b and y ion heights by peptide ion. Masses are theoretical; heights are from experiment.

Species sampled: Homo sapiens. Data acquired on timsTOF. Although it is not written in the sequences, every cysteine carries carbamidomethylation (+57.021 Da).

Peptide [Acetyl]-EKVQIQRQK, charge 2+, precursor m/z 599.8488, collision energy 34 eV
> (275.171 96) "y2+"
> (300.155 90) "b2+"
> (527.282 75) "b4+"
> (559.331 59) "y4+"
> (640.366 41) "b5+"
> (672.415 100) "y5+"
> (899.542 69) "y7+"
> (924.526 63) "b7+"
> (1052.585 53) "b8+"

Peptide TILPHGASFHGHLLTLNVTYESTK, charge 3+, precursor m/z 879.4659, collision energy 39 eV
> (328.223 32) "b3+"
> (628.320 75) "b12++"
> (684.862 100) "b13++"
> (741.404 37) "b14++"
> (791.928 71) "b15++"
> (1054.542 41) "y9+"
> (1106.561 53) "y20++"
> (1155.087 45) "y21++"
> (1155.589 26) "y10+"
> (1268.673 38) "y11+"

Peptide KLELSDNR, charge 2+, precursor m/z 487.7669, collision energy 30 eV
> (242.186 5) "b2+"
> (289.162 19) "y2+"
> (371.229 5) "b3+"
> (404.189 4) "y3+"
> (484.313 2) "b4+"
> (491.221 19) "y4+"
> (571.345 1) "b5+"
> (604.305 30) "y5+"
> (686.372 4) "b6+"
> (733.348 100) "y6+"
> (800.415 2) "b7+"
> (846.432 58) "y7+"

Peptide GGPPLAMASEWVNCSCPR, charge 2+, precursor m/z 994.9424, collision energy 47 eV
> (272.172 7) "y2+"
> (422.240 100) "b5+"
> (432.202 26) "y3+"
> (493.277 83) "b6+"
> (519.234 49) "y4+"
> (624.317 86) "b7+"
> (679.265 63) "y5+"
> (695.354 35) "b8+"
> (782.387 65) "b9+"
> (793.308 32) "y6+"
> (892.376 35) "y7+"
> (911.429 48) "b10+"
> (1078.456 26) "y8+"
> (1097.508 35) "b11+"
> (1207.498 8) "y9+"
> (1294.530 62) "y10+"
> (1365.567 38) "y11+"

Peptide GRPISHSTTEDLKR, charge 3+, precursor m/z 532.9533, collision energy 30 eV
> (368.198 67) "b7++"
> (381.211 60) "y6++"
> (416.298 45) "y3+"
> (418.722 32) "b8++"
> (469.246 100) "b9++"
> (511.299 83) "b5+"
> (531.325 37) "y4+"
> (533.767 81) "b10++"
> (543.781 48) "y9++"
> (587.297 45) "y10++"
> (591.281 59) "b11++"
> (643.839 6) "y11++"
> (648.358 37) "b6+"
> (660.367 60) "y5+"
> (735.390 35) "b7+"
> (761.415 95) "y6+"
> (862.463 34) "y7+"
> (937.485 30) "b9+"
> (949.495 61) "y8+"
> (1181.555 29) "b11+"

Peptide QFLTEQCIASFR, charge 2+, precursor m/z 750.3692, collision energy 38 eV
> (276.134 55) "b2+"
> (322.187 74) "y2+"
> (389.218 66) "b3+"
> (409.219 57) "y3+"
> (480.257 50) "y4+"
> (490.266 100) "b4+"
> (593.341 52) "y5+"
> (753.371 39) "y6+"
> (881.430 62) "y7+"
> (1010.472 41) "y8+"
> (1111.520 54) "y9+"
> (1224.604 54) "y10+"
> (1371.673 75) "y11+"

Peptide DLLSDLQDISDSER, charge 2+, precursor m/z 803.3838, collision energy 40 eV
> (304.162 32) "y2+"
> (342.202 49) "b3+"
> (391.194 79) "y3+"
> (429.234 39) "b4+"
> (506.221 36) "y4+"
> (544.261 70) "b5+"
> (593.253 66) "y5+"
> (657.345 38) "b6+"
> (706.337 56) "y6+"
> (785.404 76) "b7+"
> (821.364 26) "y7+"
> (900.431 69) "b8+"
> (949.422 88) "y8+"
> (1062.506 61) "y9+"
> (1177.533 17) "y10+"
> (1215.574 100) "b11+"
> (1264.565 9) "y11+"
> (1377.649 50) "y12+"

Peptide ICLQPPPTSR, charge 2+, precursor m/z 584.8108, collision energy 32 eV
> (274.122 38) "b2+"
> (387.206 69) "b3+"
> (460.251 22) "y4+"
> (515.265 7) "b4+"
> (557.304 14) "y5+"
> (654.357 100) "y6+"
> (782.416 26) "y7+"
> (895.500 27) "y8+"
> (994.503 16) "b9+"
> (1055.530 23) "y9+"